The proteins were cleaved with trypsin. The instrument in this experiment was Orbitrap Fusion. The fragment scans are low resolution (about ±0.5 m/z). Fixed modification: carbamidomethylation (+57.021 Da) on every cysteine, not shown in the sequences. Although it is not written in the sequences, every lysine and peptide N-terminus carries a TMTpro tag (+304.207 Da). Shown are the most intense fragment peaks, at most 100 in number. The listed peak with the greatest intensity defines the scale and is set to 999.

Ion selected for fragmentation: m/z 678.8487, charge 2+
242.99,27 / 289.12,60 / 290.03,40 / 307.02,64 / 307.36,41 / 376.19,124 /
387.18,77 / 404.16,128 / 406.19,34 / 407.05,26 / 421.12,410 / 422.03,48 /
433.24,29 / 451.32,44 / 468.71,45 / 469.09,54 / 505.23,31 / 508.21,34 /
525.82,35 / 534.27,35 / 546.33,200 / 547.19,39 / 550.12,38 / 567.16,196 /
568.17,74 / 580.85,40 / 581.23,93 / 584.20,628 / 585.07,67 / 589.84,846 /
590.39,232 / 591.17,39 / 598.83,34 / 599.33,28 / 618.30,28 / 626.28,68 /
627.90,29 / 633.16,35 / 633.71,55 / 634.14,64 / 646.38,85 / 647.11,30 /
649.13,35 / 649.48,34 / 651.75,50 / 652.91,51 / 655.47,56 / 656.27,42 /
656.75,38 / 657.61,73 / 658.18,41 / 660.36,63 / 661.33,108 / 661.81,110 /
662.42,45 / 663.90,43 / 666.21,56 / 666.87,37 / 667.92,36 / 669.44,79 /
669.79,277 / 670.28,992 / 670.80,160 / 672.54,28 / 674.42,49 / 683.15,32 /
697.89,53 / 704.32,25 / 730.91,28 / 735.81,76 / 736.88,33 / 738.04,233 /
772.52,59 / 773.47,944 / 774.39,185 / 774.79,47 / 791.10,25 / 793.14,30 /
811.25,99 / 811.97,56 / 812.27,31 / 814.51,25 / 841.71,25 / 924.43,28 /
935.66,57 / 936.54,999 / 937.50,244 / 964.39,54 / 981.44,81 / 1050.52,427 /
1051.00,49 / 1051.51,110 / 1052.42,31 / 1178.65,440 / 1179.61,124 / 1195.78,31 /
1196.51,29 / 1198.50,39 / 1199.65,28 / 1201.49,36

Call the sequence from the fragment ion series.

The 2+ precursor at m/z 678.8487 corresponds to a neutral mass of 1355.683 Da.

The y series is read from the C-terminus and starts from water plus a proton (19.018):
y2 307.02: +288.00 = perhaps C(+57.02) + Q (order unknown)
y3 421.12: +114.10 = N
y4 584.20: +163.08 = Y
y6 811.25: +227.05 = perhaps A + R, or L/I + N, or Q + V (order unknown)
y7 924.43: +113.18 = L/I
y8 981.44: +57.01 = G
From the final y ion to the full peptide (MH+): 375.25 = A with the terminal +304.21

b ions: N-terminus first, starting mass one proton (1.007):
b1 376.19: +375.18 = A with the terminal +304.21
b2 433.24: +57.05 = G
b3 546.33: +113.09 = L/I
b4 674.42: +128.09 = Q
b5 773.47: +99.05 = V
b6 936.54: +163.07 = Y
b7 1050.52: +113.98 = N
b8 1178.65: +128.13 = Q
How far from the last b ion to MH+ minus water? 160.03 = C(+57.02)

Match = AGLQVYNQC, mass (calc.) = 1355.683 Da. The ladders do not distinguish L from I.

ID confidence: 99%
Fragment assignments:
289.12  y2-H2O+
307.02  y2+
376.19  b1+
404.16  y3-NH3+
421.12  y3+
422.03  y3+ iso1
433.24  b2+
546.33  b3+
547.19  b3+ iso1
567.16  y4-NH3+
568.17  y4-NH3+ iso1
584.20  y4+
585.07  y4+ iso1
646.38  a4+
666.21  y5-NH3+
670.28  prec-H2O++
674.42  b4+
773.47  b5+
774.39  b5+ iso1
811.25  y6+
924.43  y7+
936.54  b6+
937.50  b6+ iso1
964.39  y8-NH3+
981.44  y8+
1050.52  b7+
1178.65  b8+
1179.61  b8+ iso1